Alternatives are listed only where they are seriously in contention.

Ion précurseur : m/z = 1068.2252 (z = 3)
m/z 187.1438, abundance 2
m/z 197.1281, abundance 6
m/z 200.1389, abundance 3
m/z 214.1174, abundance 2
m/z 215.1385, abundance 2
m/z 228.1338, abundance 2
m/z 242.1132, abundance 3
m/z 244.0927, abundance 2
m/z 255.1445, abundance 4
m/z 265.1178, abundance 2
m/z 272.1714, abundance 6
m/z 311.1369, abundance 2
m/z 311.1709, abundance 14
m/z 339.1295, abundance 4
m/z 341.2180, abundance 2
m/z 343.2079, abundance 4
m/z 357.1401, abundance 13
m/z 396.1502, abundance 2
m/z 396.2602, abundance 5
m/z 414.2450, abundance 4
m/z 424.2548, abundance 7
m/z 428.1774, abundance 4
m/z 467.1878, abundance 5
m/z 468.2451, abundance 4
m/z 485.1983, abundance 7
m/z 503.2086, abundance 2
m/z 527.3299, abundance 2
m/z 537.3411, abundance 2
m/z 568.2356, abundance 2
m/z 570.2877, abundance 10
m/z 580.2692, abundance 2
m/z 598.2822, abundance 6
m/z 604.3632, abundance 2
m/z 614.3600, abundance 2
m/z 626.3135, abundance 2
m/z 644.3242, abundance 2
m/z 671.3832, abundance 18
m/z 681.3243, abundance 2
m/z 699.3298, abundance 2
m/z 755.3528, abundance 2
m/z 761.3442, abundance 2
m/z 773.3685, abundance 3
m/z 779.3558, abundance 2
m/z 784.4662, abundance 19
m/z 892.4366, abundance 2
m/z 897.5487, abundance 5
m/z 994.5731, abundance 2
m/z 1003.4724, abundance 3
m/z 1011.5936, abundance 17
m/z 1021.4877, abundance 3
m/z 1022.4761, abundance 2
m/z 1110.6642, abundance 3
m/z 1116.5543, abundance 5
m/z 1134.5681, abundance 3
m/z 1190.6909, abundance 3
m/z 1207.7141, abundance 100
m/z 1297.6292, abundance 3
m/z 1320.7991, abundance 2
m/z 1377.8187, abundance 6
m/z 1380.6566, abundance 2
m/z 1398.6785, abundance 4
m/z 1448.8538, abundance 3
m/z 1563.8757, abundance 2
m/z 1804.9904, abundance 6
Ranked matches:
* ELKDSAEFTIYTPGSDAGIPVNILGSLAAPR: firm
Chemical formula: C143H228N36O47
Explained intensity: 86%
Cleavages seen: 21 of 30
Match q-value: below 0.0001
Organism: Chlorobaculum tepidum
Observed mass: 3201.654 Da
Annotated peaks: 197.1281 internal PV, 200.1389 internal NI-28, 214.1174 internal VN, 215.1385 a2, 228.1338 internal NI, 242.1132 internal PGS, 244.0927 internal DAG, 255.1445 y2-17, 265.1178 internal YT, 272.1714 y2, 311.1709 internal PVN, 341.2180 internal NIL, 343.2079 y3, 357.1401 internal PGSD, 414.2450 y4, 424.2548 internal IPVN, 428.1774 internal PGSDA, 468.2451 b4-18, 485.1983 internal PGSDAG, 527.3299 y5, 537.3411 internal PVNIL, 604.3632 y12(2+), 614.3600 y6, 626.3135 b6-18, 644.3242 b6, 671.3832 y7, 755.3528 b7-18, 773.3685 b7, 784.4662 y8, 897.5487 y9, 994.5731 y10-17, 1003.4724 b9-18, 1011.5936 y10, 1021.4877 b9, 1110.6642 y11, 1116.5543 b10-18, 1134.5681 b10, 1190.6909 y12-17, 1207.7141 y12, 1297.6292 b11, 1320.7991 y13, 1377.8187 y14, 1380.6566 b12-18, 1398.6785 b12, 1448.8538 y15, 1563.8757 y16, 1804.9904 y19

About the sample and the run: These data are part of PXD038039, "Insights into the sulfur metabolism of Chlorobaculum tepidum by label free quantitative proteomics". The specimen is from Chlorobaculum tepidum TLS. Experimental condition: material: whole cell lysate; time: 20 hours post incubation. Protein digestion was performed with trypsin. The data were collected using HCD fragmentation.